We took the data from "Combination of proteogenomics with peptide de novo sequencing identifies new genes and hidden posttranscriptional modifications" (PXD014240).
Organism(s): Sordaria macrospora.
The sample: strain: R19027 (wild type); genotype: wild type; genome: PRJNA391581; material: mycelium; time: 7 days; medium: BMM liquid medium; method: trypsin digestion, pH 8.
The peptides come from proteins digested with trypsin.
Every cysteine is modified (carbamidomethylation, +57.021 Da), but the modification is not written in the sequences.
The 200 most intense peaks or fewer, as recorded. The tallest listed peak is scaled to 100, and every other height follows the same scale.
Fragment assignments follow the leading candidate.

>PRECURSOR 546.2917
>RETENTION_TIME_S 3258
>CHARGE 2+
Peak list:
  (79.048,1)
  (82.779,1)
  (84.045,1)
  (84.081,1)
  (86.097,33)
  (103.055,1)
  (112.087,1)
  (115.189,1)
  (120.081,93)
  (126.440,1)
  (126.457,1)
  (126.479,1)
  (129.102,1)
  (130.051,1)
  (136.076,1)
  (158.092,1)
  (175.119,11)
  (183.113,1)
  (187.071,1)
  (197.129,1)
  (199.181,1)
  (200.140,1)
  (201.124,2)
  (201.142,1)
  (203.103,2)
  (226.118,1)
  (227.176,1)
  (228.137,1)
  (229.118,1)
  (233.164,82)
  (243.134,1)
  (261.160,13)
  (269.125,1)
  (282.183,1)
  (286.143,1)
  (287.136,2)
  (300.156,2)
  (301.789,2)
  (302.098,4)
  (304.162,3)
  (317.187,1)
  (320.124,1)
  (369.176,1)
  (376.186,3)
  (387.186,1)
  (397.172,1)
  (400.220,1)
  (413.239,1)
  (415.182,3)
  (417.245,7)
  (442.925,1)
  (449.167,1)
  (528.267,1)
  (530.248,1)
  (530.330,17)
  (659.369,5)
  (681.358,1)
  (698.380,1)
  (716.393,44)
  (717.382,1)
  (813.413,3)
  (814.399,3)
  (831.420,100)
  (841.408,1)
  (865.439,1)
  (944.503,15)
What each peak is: 84.045 is imm. E-H2O, 86.097 is imm. L/I, 112.087 is imm. R-NH3, 120.081 is imm. F, 158.092 is y1-NH3, 175.119 is y1, 187.071 is int(GE), 199.181 is int(LL-CO), 201.124 is int(LD-CO), 227.176 is int(LL), 229.118 is int(LD), 233.164 is a2, 243.134 is int(EL), 261.160 is b2, 287.136 is y2-NH3, 300.156 is int(GEL), 302.098 is int(DGE), 304.162 is y2, 376.186 is b3, 400.220 is y3-NH3, 413.239 is int(GELL), 415.182 is int(LDGE), 417.245 is y3, 530.330 is y4, 659.369 is y5, 698.380 is y6-H2O, 716.393 is y6, 813.413 is y7-H2O, 814.399 is y7-NH3, 831.420 is y7, 944.503 is y8
Suggested sequence: FLDGELLER (confident, 99%)
Modified residues: none | Chemical formula: C49H78N12O16 | Monoisotopic mass: 1090.5659 Da | Precursor mass error: +2.7 ppm | Backbone bonds with an ion: 8 of 8 | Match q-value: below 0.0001 | Protein: DNA damage-binding protein 1 (SMACR_04731, A0A8S8ZEN6) | Taxon: Sordaria macrospora